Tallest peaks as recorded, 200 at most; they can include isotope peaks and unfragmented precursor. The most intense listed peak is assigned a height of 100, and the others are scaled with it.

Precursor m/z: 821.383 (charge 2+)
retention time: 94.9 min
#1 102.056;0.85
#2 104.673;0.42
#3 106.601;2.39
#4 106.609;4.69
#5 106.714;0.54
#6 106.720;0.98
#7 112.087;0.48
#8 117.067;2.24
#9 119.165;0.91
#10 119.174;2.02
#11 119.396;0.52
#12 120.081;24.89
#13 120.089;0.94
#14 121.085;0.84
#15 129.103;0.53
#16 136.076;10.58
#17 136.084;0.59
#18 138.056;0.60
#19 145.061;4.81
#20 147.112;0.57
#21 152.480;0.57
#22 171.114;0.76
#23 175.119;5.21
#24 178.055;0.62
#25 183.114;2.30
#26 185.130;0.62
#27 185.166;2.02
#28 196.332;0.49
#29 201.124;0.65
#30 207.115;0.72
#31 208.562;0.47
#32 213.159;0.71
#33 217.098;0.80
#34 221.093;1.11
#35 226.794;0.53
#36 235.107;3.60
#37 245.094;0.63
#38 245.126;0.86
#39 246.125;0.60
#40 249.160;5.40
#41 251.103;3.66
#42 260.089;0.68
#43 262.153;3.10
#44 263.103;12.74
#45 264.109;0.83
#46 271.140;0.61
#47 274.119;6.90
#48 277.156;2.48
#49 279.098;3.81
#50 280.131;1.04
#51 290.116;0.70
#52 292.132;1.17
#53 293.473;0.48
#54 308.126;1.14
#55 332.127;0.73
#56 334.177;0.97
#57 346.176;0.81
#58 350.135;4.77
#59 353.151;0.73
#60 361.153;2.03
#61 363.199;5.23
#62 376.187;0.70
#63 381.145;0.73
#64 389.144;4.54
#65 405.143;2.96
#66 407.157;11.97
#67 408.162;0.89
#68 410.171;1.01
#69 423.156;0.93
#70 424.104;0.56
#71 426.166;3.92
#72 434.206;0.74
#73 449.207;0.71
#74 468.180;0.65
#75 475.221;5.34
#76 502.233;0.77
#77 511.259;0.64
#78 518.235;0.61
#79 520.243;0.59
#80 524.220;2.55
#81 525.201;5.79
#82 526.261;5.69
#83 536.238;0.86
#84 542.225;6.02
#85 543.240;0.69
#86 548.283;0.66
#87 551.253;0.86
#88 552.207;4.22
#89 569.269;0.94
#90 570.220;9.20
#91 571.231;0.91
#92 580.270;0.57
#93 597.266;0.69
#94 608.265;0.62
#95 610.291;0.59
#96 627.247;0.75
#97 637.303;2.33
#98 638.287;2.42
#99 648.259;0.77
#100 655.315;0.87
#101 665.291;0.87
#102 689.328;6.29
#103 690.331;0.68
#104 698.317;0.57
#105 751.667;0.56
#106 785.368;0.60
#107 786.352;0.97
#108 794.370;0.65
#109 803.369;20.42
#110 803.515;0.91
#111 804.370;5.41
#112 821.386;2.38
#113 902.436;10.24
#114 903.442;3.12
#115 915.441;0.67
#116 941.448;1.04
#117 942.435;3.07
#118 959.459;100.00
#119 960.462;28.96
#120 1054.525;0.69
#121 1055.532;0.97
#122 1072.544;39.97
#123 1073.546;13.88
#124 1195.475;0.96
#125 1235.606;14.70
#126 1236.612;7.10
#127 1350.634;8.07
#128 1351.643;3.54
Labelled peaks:
m/z 175.12: y1 +R
m/z 262.15: y2 +S
m/z 363.20: y3 +T
m/z 526.26: y4 +Y
m/z 689.33: y5 +Y
m/z 803.37: y6 +N
m/z 902.44: y7 +V
m/z 959.46: y8 +G
m/z 1072.54: y9 +I
m/z 1235.61: y10 +Y
m/z 1350.63: y11 +D
m/z 145.06: b2 +GS
m/z 292.13: b3 +F
m/z 407.16: b4 +D
m/z 570.22: b5 +Y
m/z 245.13: y2-NH3
m/z 346.18: y3-NH3
m/z 941.45: y8-H2O
m/z 942.44: y8-NH3
m/z 1054.53: y9-H2O
m/z 274.12: b3-H2O
m/z 389.14: b4-H2O
m/z 552.21: b5-H2O
m/z 665.29: b6-H2O
m/z 117.07: a2
m/z 542.23: a5
m/z 821.39: prec²⁺
m/z 171.11: internal-IG
m/z 207.12: internal-SF-CO
m/z 217.10: internal-SF-H2O
m/z 235.11: internal-SF
m/z 249.16: internal-YI-CO
m/z 251.10: internal-DY-CO
m/z 263.10: internal-FD
m/z 271.14: internal-GVN
m/z 277.16: internal-YI
m/z 279.10: internal-DY
m/z 332.13: internal-SFD-H2O
m/z 334.18: internal-YIG
m/z 350.14: internal-SFD
m/z 426.17: internal-FDY
m/z 434.21: internal-GVNY
m/z 449.21: internal-DYIG
m/z 112.09: Imm-R-NH3
m/z 120.08: Imm-F
m/z 136.08: Imm-Y
m/z 121.09: Imm-F iso1
m/z 264.11: internal-FD iso1
m/z 408.16: b4 iso1
m/z 690.33: y5 iso1
m/z 804.37: y6 iso1
m/z 903.44: y7 iso1
m/z 960.46: y8 iso1
m/z 1073.55: y9 iso1
m/z 1236.61: y10 iso1
m/z 1351.64: y11 iso1
Peptide candidates:
- GSFDYIGVNYYTSR | 0.99
Mods: none | Share of listed intensity explained: 84% | Cleavages seen: 12 of 13 | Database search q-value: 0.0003

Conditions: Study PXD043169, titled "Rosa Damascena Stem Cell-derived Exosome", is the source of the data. The analysed material came from Rosa x damascena. Sample conditions: material: stem cell-derived exosome; extract: SDS-PAGE in-gel tryptic digest. Proteolytic enzyme: trypsin. The mass spectrometer used for acquisition was Q Exactive.